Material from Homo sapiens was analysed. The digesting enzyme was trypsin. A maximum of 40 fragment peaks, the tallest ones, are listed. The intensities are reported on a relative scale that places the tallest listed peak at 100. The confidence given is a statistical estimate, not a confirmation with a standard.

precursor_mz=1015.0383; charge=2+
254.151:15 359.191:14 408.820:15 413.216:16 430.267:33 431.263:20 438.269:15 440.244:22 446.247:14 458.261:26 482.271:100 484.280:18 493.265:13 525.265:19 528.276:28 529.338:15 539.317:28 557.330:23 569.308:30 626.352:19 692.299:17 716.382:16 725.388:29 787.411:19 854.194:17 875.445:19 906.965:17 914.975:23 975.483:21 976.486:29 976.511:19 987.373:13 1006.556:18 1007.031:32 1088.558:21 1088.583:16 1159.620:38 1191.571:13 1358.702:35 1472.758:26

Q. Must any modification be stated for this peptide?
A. No.

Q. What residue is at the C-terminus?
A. Lysine, symbol K.

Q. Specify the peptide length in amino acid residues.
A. It has 20 residues.

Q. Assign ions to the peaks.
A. 482.271 [y4] | 569.308 [y5] | 716.382 [y6] | 787.411 [y7] | 975.483 [y9] | 1088.583 [y10] | 1159.620 [y11] | 1358.702 [y13] | 1472.758 [y14] | 914.975 [y18++] | 359.191 [b4] | 458.261 [b5] | 557.330 [b6] | 440.244 [b5-H2O] | 539.317 [b6-H2O] | 725.388 [b8-NH3] | 430.267 [a5] | 529.338 [a6] | 413.216 [internal-VNAQ]

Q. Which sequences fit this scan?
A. SLTGVVNAQALTSAFSPHTK
Chance of being right: 0.99

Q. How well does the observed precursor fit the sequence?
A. With a calculated m/z of 1015.0393, the error comes to -1.0 ppm.

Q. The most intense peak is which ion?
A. It is y4 at m/z 482.271: the last 4 residues (PHTK), charge 1+.

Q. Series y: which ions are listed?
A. y4, y5, y6, y7, y9, y10, y11, y13, y14 and y18.